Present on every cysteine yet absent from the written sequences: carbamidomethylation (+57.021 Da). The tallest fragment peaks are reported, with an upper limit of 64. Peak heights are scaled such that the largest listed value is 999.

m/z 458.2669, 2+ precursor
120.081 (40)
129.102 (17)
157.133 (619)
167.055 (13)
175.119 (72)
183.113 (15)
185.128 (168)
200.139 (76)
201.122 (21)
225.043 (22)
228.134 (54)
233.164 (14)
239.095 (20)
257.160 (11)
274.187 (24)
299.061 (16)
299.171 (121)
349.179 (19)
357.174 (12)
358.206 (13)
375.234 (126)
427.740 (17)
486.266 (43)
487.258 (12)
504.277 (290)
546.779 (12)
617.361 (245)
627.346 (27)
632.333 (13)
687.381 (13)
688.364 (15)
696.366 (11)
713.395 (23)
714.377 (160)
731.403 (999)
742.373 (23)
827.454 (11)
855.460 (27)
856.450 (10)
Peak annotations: 175.12 (y1), 274.19 (y2), 375.23 (y3), 504.28 (y4), 617.36 (y5), 731.40 (y6), 185.13 (b2), 299.17 (b3), 257.16 (y2-NH3), 358.21 (y3-NH3), 486.27 (y4-H2O), 713.40 (y6-H2O), 714.38 (y6-NH3), 827.45 (y7-NH3), 157.13 (a2), 183.11 (TV-H2O internal), 200.14 (IN-CO internal), 201.12 (TV internal), 228.13 (IN internal), 357.17 (NLQ[+0.9840] internal)
Suggested sequence: AINLQ[+0.9840]TVR (confidence 0.99)
Modifications: deamidation on Q5 | Precursor error: +0.8 ppm | Explained intensity: 90% | Backbone bonds with an ion: 6 of 7 | Source protein: Mucolipin-3 (MCOLN3, Q8TDD5) | Organism: Homo sapiens | Order taken from the database: A1-I2

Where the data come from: Sample species: Homo sapiens. The proteins were cleaved with trypsin. Fragmentation type: HCD.